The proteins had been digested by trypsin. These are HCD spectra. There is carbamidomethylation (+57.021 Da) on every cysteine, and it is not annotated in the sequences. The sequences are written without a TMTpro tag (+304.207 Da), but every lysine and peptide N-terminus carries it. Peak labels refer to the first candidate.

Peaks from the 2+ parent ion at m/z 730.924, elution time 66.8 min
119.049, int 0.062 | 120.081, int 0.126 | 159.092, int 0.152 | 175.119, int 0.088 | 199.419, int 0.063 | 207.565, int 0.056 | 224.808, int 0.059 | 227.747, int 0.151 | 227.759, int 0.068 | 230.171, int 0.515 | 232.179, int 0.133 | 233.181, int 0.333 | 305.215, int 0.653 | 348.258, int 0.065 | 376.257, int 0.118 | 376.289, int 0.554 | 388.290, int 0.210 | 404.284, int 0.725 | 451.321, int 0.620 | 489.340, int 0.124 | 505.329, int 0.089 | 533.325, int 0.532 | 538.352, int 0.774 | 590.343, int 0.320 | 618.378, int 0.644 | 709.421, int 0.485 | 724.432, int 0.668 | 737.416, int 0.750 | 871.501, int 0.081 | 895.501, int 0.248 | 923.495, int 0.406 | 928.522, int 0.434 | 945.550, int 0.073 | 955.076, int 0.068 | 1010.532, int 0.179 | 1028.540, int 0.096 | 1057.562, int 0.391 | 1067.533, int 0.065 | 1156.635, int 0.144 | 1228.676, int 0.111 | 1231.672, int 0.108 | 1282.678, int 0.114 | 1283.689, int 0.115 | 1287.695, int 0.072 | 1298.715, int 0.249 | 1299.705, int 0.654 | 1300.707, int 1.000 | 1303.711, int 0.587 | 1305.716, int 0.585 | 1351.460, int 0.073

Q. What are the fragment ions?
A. [(451.321, "y1+ +K"), (538.352, "y2+ +S"), (724.432, "y3+ +W"), (871.501, "y4+ +F"), (928.522, "y5+ +G"), (1057.562, "y6+ +E"), (404.284, "b1+ +V"), (533.325, "b2+ +E"), (590.343, "b3+ +G"), (737.416, "b4+ +F"), (923.495, "b5+ +W"), (1010.532, "b6+ +S"), (376.289, "a1+"), (505.329, "a2+"), (709.421, "a4+"), (895.501, "a5+"), (120.081, "imm(F)"), (159.092, "imm(W)"), (305.215, "cleaved tag")]

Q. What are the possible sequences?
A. {"VEGFWSK": 0.99}

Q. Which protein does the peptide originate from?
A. Activity-dependent neuroprotector homeobox protein (ADNP, Q9H2P0), residues 1036 to 1042.

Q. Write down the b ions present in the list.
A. b1, b2, b3, b4, b5 and b6.

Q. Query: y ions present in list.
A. y1, y2, y3, y4, y5 and y6.

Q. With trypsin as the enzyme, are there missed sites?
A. It has none.